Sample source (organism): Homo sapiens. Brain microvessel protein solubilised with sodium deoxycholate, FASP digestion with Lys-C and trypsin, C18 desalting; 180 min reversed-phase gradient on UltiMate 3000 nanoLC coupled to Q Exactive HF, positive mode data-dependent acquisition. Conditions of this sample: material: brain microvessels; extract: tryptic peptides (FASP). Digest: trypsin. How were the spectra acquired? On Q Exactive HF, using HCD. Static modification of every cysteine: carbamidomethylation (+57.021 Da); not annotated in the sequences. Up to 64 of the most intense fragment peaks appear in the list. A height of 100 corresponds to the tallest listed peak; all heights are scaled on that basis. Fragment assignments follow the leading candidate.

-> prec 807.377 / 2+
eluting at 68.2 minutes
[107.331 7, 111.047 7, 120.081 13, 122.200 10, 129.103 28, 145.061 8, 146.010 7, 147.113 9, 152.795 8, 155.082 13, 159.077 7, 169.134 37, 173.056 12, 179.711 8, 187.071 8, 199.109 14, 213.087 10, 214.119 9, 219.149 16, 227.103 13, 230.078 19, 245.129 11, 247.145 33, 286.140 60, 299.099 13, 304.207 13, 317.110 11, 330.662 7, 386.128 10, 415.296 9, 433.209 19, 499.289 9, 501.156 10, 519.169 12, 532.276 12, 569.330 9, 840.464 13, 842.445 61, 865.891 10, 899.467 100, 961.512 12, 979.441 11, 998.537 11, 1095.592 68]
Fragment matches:
147.113  y1
842.445  y7
899.467  y8
998.537  y9
1095.592  y10
173.056  b2
230.078  b3
317.110  b4
519.169  b6
129.103  y1-H2O
499.289  y4-H2O
299.099  b4-H2O
386.128  b5-H2O
501.156  b6-H2O
145.061  a2
155.082  internal GP
213.087  internal DP
Top candidate: DGGSSDPVGPPMQELK (secure, 99%)
Monoisotopic mass: 1612.7403 Da; Intensity explained: 52%; Bonds covered: 8 of 15; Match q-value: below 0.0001; Protein's organism: Homo sapiens; Neutral mass: 1612.739 Da; Termini: one end was not made by the enzyme; Residues the ladder does not order: D1-G2, S5-D6, P10-L15